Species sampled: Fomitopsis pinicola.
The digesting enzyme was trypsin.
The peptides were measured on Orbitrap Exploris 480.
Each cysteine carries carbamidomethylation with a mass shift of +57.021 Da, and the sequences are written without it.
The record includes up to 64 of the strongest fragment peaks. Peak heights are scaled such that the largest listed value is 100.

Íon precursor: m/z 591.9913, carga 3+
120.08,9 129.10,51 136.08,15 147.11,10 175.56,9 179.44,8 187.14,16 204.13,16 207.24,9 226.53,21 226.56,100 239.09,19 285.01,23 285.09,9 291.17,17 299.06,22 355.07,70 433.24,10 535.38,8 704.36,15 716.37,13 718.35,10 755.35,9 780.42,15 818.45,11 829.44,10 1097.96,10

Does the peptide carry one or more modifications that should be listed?
No modifications to list.

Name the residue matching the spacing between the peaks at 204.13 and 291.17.
The distance between the peaks is 87.04, which fits the residue mass of serine (S), 87.03.

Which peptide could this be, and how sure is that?
1. LTKEDIEKLDGVAASGK [secure, 99%]

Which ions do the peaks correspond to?
y1+ +K 147.11
y2+ +G 204.13
y3+ +S 291.17
y5+ +AA 433.24
y8+ +DGV 704.36
y14++ 716.37
y15++ +K 780.42
b7+ 829.44
y1-H2O+ 129.10
a2+ 187.14

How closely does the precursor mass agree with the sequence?
m/z (calc) = 591.9913; error = 0.0 ppm.